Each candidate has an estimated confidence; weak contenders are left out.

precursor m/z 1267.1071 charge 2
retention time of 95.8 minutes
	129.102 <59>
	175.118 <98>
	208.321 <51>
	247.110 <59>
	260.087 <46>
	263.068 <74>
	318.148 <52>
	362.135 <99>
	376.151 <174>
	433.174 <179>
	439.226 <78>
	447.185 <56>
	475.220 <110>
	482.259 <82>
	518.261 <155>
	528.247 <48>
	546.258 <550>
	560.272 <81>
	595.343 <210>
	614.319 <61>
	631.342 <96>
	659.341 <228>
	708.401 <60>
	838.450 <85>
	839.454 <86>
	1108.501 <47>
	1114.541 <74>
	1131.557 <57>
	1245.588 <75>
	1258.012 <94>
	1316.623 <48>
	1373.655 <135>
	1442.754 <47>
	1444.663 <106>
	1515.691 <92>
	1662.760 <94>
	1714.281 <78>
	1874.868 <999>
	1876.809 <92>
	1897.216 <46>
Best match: LDM[Oxidation]VAIPDFAAGAMENYGLVTYR
Assignment confidence: very strong
Formula: C113H173N27O35S2
Precursor error: -1.3 ppm
Explained intensity: 76%
Bonds covered: 12 of 22
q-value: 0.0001
Protein: Aminopeptidase (AXG93_1193s1200, A0A176WNE6)
Position in protein: 304-326
Protein's organism: Marchantia polymorpha
Measured neutral mass: 2532.200 Da
Residues whose order the peaks leave open: L1-M3, P7-A11, E15-N16, G18-V20, T21-Y22
Fragment annotation: 175.118: y1, 439.226: y3, 708.401: y6, 1114.541: y9, 1245.588: y10, 1316.623: y11, 1373.655: y12, 1874.868: y17, 376.151: b3, 475.220: b4, 546.258: b5, 659.341: b6, 1662.760: b16, 482.259: b5-64, 528.247: b5-18, 595.343: b6-64, 518.261: a5, 631.342: a6, 247.110: internal-M[Oxidation]V, 263.068: internal-DM[Oxidation], 318.148: internal-M[Oxidation]VA, 362.135: internal-DM[Oxidation]V, 433.174: internal-DM[Oxidation]VA

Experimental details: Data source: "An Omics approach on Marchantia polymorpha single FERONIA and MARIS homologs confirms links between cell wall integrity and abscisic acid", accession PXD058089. Species of origin: Marchantia polymorpha. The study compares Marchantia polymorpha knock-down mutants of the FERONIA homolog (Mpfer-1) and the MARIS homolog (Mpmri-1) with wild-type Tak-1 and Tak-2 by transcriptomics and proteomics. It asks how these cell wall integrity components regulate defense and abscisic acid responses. Digestion: trypsin. Peptides were fragmented with HCD and the spectra were recorded on Q Exactive Plus.